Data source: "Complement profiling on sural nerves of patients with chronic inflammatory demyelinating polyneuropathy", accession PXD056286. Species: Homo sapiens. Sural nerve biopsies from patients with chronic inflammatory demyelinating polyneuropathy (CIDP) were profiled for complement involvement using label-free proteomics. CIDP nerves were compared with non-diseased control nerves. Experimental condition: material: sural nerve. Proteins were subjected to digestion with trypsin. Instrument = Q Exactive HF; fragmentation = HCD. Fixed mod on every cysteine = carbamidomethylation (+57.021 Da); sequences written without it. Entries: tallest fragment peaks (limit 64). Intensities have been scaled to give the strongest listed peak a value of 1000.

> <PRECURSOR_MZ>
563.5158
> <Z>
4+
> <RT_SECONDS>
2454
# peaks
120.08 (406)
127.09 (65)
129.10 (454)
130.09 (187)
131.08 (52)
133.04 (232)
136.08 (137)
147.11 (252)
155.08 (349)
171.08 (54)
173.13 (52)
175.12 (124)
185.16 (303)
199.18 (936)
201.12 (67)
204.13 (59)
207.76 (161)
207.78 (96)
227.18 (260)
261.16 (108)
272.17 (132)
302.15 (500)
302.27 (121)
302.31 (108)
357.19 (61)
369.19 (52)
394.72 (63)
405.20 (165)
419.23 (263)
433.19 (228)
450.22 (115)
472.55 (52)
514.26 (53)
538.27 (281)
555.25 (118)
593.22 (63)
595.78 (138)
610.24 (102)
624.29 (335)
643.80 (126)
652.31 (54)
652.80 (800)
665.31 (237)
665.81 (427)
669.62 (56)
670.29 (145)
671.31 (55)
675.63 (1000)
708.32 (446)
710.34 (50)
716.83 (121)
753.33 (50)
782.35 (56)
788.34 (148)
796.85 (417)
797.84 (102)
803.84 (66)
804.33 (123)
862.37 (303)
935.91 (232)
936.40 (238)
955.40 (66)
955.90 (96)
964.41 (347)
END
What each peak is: 147.11 is y_1 +K | 204.13 is y_2 +G | 261.16 is y_3 +G | 131.08 is y_3²⁺ | 419.23 is y_5 +GT | 671.31 is y_7 +HN(deam) | 538.27 is y_10²⁺ +FTR | 595.78 is y_11²⁺ +D | 624.29 is y_12²⁺ +G | 652.80 is y_13²⁺ +G | 716.83 is y_14²⁺ +Q | 796.85 is y_15²⁺ +C | 862.37 is y_16²⁺ +M | 935.91 is y_17²⁺ +F | 964.41 is y_18²⁺ +G | 675.63 is y_19³⁺ +P | 227.18 is b_2 +II | 129.10 is y_1-H2O | 130.09 is y_1-NH3 | 643.80 is y_13-H2O²⁺ | 708.32 is y_14-NH3²⁺ | 788.34 is y_15-NH3²⁺ | 955.40 is y_18-H2O²⁺ | 955.90 is y_18-NH3²⁺ | 199.18 is a_2 | 127.09 is internal PG-CO | 155.08 is internal PG | 302.15 is internal PGF | 433.19 is internal PGFM | 593.22 is internal PGFMC | 120.08 is F immonium | 133.04 is C(cam) immonium
Peptide matches:
* IIPGFMCQGGDFTRHN(deam)GTGGK	0.95
PTMs: deamidation on N16; Monoisotopic mass: 2250.0310 Da; Cleavages seen: 15 of 20; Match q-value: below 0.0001; Species: Homo sapiens; Precursor neutral mass: 2250.034 Da; Residues whose order the peaks leave open: F12-R14, H15-N16, G17-T18